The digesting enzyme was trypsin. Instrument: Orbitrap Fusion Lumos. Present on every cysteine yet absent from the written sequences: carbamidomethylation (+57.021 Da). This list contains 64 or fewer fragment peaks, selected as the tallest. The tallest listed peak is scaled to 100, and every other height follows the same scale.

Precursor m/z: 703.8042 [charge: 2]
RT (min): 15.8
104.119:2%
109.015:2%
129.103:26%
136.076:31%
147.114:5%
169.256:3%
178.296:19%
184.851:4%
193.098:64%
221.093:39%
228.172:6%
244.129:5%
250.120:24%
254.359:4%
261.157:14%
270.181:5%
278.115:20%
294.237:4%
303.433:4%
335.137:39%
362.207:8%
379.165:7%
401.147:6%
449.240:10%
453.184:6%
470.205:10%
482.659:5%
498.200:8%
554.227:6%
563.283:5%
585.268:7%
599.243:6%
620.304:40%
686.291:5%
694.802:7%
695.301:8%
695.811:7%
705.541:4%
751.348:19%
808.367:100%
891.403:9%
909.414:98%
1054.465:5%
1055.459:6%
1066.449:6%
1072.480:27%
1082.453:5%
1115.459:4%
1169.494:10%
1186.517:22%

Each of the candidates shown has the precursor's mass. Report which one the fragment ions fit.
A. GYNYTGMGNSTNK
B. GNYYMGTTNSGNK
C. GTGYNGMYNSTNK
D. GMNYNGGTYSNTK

Answer: A

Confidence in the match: confident
Identified fragments: y1-18 (129.103) | Imm-Y (136.076) | y1 (147.114) | a2 (193.098) | b2 (221.093) | y2-17 (244.129) | internal YN-28 (250.120) | y2 (261.157) | internal YN (278.115) | b3 (335.137) | y3 (362.207) | internal NYT (379.165) | y4 (449.240) | internal YTGM (453.184) | a4 (470.205) | b4 (498.200) | y5 (563.283) | b5 (599.243) | y6 (620.304) | prec-18^2+ (694.802) | prec-17^2+ (695.301) | y7 (751.348) | y8 (808.367) | y9-18 (891.403) | y9 (909.414) | y10-18 (1054.465) | y10-17 (1055.459) | y10 (1072.480) | y11-17 (1169.494) | y11 (1186.517)